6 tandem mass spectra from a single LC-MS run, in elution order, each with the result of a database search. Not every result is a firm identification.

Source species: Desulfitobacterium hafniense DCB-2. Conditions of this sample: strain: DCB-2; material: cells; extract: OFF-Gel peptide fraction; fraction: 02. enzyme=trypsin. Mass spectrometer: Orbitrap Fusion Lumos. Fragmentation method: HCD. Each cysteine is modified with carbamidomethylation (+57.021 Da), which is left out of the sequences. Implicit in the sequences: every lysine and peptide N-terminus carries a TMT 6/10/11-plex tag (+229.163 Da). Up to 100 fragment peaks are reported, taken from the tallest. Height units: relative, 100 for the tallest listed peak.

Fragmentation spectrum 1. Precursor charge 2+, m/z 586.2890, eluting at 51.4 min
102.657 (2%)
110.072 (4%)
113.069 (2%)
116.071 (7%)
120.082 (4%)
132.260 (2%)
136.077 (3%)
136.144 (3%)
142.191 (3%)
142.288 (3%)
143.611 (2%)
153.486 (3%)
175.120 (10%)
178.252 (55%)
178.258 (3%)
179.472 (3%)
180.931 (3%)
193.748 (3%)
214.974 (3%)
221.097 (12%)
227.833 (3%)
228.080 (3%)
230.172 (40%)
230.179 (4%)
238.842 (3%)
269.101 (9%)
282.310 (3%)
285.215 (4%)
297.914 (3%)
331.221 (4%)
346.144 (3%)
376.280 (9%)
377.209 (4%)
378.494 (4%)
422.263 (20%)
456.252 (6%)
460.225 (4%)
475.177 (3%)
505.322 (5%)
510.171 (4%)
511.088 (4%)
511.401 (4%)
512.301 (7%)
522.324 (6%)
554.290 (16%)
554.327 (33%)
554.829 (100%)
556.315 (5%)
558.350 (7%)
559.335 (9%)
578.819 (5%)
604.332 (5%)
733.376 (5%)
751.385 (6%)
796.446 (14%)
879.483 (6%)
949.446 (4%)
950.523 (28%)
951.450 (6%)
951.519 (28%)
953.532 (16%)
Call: unidentified
Precursor neutral mass: 1170.563 Da

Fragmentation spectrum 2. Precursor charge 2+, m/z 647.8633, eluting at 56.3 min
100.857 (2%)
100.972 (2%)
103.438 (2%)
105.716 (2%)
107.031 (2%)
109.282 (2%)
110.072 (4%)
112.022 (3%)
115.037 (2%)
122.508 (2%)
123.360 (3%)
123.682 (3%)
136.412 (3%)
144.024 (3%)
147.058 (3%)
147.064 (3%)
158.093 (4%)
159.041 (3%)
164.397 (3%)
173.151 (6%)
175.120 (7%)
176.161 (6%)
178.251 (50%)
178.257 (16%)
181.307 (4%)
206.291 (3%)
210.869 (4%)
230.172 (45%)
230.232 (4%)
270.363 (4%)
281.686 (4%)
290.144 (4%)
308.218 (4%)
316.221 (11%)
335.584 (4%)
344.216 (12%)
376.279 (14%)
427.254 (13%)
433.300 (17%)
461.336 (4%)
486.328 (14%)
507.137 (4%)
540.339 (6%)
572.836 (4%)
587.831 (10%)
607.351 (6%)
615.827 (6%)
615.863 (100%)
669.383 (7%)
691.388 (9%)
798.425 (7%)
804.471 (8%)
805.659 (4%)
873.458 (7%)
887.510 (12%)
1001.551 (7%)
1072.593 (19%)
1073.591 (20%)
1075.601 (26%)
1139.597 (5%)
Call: NM[+15.9949]IEEGK
Estimated probability: 80%
Close rivals: something else, probability 20%
Precursor neutral mass: 1293.712 Da
Peak identities: 615.863 (p-CH4SO^2+), 230.172 (tag ion), 433.300 (y2), 376.279 (y1), 427.254 (b2-CH4SO), 344.216 (b1), 887.510 (y6-CH4SO), 316.221 (a1), 691.388 (y4), 804.471 (y5), 798.425 (b5-CH4SO), 669.383 (b4-CH4SO), 540.339 (b3-CH4SO)

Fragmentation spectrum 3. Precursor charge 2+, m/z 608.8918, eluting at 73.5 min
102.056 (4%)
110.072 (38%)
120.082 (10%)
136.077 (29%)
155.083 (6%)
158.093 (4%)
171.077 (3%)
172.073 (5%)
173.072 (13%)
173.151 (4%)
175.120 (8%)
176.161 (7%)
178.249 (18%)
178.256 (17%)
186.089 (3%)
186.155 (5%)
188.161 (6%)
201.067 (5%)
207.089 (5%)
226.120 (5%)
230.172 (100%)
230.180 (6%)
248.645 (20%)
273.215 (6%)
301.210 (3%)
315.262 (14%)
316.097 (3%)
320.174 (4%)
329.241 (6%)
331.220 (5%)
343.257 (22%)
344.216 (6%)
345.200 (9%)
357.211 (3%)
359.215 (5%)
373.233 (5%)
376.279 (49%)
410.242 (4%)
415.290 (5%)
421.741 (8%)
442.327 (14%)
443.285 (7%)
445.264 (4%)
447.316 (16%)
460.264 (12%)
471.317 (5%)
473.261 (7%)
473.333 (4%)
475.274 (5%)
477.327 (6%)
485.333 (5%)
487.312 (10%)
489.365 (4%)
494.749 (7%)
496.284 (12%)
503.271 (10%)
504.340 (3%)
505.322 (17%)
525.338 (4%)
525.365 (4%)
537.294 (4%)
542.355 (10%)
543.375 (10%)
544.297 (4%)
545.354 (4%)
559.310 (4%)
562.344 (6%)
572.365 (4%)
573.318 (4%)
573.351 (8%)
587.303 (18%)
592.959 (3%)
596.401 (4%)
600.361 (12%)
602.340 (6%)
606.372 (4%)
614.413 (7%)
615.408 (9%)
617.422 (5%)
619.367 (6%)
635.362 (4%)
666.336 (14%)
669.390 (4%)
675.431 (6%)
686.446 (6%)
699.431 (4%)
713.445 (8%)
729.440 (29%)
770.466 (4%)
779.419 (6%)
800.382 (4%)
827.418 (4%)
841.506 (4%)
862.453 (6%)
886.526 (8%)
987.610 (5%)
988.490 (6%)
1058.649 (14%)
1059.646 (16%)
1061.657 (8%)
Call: LVAEAGAK
Estimated probability: 45%
Close rivals: something else, probability 55%
Precursor neutral mass: 1215.769 Da
Peak identities: 230.172 (tag ion), 376.279 (y1), 343.257 (b1), 447.316 (y2), 442.327 (b2), 315.262 (a1), 487.312 (y3-NH3), 713.445 (b5), 841.506 (b7), 770.466 (b6), 102.056 (immonium E), 504.340 (y3)

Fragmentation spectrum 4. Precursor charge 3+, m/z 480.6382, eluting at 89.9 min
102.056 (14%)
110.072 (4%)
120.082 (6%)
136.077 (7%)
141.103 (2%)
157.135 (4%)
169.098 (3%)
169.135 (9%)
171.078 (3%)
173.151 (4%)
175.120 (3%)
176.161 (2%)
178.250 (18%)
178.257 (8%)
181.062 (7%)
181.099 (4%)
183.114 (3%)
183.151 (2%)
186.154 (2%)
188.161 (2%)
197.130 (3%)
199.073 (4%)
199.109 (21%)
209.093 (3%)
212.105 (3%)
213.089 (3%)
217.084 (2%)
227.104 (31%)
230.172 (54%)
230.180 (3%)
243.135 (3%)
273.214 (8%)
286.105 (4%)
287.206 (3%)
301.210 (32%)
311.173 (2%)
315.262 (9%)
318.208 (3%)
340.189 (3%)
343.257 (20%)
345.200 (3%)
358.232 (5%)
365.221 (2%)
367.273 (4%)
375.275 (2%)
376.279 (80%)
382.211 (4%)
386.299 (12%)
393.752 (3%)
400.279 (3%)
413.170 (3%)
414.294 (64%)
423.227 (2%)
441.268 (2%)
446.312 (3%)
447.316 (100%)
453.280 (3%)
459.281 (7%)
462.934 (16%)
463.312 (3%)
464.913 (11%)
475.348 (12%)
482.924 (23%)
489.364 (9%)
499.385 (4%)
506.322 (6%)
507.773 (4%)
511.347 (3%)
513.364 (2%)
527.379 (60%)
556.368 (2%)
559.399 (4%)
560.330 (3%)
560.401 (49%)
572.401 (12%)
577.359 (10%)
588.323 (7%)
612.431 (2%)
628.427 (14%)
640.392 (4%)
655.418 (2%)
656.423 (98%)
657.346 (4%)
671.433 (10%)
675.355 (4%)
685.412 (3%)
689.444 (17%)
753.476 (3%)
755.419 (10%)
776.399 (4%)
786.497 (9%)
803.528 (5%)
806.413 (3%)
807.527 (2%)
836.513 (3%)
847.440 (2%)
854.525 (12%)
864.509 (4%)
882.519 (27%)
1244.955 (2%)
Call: IPAEDLPVK
Estimated probability: 85%
Close rivals: something else, probability 15%
Intensity explained: 20% | Precursor neutral mass: 1438.893 Da
Peak identities: 376.279 (y1), 230.172 (tag ion), 343.257 (b1), 102.056 (immonium E), 572.401 (y3), 475.348 (y2), 755.419 (b5), 315.262 (a1), 640.392 (b4), 511.347 (b3)

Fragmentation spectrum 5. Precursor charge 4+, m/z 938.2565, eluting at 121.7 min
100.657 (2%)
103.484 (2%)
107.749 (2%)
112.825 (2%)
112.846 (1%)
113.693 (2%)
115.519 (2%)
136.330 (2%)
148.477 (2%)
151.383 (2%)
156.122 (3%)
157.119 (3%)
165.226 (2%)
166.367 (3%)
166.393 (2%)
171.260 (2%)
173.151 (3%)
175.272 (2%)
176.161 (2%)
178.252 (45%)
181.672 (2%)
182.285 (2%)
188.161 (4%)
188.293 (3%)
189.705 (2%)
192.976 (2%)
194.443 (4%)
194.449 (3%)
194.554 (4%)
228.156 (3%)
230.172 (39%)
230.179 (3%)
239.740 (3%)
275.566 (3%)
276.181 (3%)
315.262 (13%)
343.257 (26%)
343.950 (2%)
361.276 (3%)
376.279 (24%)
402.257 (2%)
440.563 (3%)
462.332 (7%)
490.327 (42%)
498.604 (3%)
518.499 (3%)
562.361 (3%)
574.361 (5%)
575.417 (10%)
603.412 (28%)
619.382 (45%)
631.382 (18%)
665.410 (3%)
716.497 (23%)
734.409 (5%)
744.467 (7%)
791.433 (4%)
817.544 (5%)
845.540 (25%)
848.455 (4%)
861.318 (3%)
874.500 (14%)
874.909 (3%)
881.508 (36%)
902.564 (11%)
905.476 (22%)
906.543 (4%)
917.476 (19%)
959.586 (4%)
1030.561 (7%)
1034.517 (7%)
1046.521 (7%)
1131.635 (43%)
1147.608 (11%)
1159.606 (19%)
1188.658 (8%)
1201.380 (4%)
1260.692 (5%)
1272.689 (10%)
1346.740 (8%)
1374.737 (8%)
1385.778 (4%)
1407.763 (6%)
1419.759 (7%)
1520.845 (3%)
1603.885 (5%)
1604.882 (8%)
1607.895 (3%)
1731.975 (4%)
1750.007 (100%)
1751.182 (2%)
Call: no reliable match
Precursor neutral mass: 3748.997 Da

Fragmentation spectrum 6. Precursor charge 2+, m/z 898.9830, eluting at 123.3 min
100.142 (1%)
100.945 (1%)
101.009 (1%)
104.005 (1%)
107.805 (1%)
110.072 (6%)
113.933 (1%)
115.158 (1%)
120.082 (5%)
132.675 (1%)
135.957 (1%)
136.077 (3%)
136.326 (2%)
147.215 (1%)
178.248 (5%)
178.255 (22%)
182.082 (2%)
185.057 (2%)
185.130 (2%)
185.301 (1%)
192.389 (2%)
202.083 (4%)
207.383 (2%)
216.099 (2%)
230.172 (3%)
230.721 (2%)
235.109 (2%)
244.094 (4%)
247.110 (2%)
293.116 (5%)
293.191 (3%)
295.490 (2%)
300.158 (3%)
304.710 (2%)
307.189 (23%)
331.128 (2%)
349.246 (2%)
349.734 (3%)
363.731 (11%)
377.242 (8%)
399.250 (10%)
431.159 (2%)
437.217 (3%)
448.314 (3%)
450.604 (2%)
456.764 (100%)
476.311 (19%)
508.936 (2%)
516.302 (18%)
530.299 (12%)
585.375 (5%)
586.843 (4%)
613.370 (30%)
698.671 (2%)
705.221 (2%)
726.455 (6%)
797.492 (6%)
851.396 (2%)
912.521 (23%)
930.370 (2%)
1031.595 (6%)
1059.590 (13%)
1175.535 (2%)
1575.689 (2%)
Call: FVHLADFLLSNEY
Estimated probability: 98%
Close rivals: none found
Intensity explained: 66% | Precursor neutral mass: 1795.951 Da
Peak identities: 456.764 (b6^2+), 613.370 (b3), 912.521 (b6), 476.311 (b2), 1059.590 (b7), 530.299 (b7^2+), 377.242 (b1), 726.455 (b4), 110.072 (immonium H), 797.492 (b5), 1031.595 (a7), 293.116 (y2-H2O), 120.082 (immonium F), 585.375 (a3), 202.083 (internal SN), 586.843 (b8^2+), 244.094 (internal NE), 300.158 (internal LAD), 230.172 (tag ion), 136.077 (immonium Y), 437.217 (internal HLAD), 448.314 (a2), 349.246 (a1), 216.099 (internal NE-CO), 331.128 (internal SNE), 185.130 (internal LA), 182.082 (y1)